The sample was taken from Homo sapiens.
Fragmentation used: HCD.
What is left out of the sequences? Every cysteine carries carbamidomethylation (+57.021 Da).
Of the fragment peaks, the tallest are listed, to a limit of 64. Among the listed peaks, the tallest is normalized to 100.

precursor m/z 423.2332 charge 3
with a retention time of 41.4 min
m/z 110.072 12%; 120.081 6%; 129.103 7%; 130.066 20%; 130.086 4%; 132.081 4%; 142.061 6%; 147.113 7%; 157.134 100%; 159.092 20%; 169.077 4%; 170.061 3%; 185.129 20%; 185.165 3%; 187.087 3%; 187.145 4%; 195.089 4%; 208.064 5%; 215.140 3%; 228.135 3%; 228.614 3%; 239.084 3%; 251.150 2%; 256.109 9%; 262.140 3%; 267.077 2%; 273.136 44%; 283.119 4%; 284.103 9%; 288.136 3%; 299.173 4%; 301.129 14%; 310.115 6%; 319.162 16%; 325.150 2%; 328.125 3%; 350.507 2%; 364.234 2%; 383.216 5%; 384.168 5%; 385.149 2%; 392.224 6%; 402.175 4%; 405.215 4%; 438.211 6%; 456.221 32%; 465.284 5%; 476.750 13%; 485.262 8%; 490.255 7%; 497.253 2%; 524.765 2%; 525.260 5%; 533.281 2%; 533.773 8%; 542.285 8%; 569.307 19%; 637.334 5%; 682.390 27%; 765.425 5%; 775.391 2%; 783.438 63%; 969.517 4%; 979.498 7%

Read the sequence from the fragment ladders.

The precursor's neutral mass is 1266.678 Da, given m/z 423.2332 and charge 3+.

We read the y series from the C-terminus, starting from water plus a proton (19.018):
y1 147.113: +128.095 = K
y2 262.140: +115.027 = D
y3 319.162: +57.022 = G
y4 456.221: +137.059 = H
y5 569.307: +113.086 = L/I
y6 682.390: +113.083 = L/I
y7 783.438: +101.048 = T
y8 969.517: +186.079 = W
Whole peptide (MH+) minus the last y ion: 298.17 = a gap, left open

The b series goes from the N-terminus, and its starting value is a proton (1.007):
b2 185.129: +184.122 = maybe A + L/I; order not shown
b3 299.173: +114.044 = N

Combined: [184.122]NWTLLHGDK. These steps give only the mass of each gap. L is written for L/I.

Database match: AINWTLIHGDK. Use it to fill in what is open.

Gap 184.122 -> AI (184.121)
Peptide mass: 1266.672 Da (calculated).

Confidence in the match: 99%
Fragment ions: 110.072 imm. H, 129.103 y1-H2O, 130.086 y1-NH3, 147.113 y1, 157.134 a2, 159.092 imm. W, 185.129 b2, 187.145 internal TL-CO, 195.089 internal HG, 215.140 internal TL, 228.135 internal IN, 228.614 y4 2+, 251.150 internal IH, 262.140 y2, 273.136 internal NW-CO, 288.136 internal WT, 299.173 b3, 301.129 internal NW, 310.115 internal HGD, 319.162 y3, 364.234 internal LIH, 383.216 y7-H2O 2+, 392.224 y7 2+, 438.211 y4-H2O, 456.221 y4, 465.284 internal TLIH, 476.750 y8-NH3 2+, 485.262 y8 2+, 533.281 y9-H2O 2+, 533.773 y9-NH3 2+, 542.285 y9 2+, 569.307 y5, 682.390 y6, 765.425 y7-H2O, 783.438 y7, 969.517 y8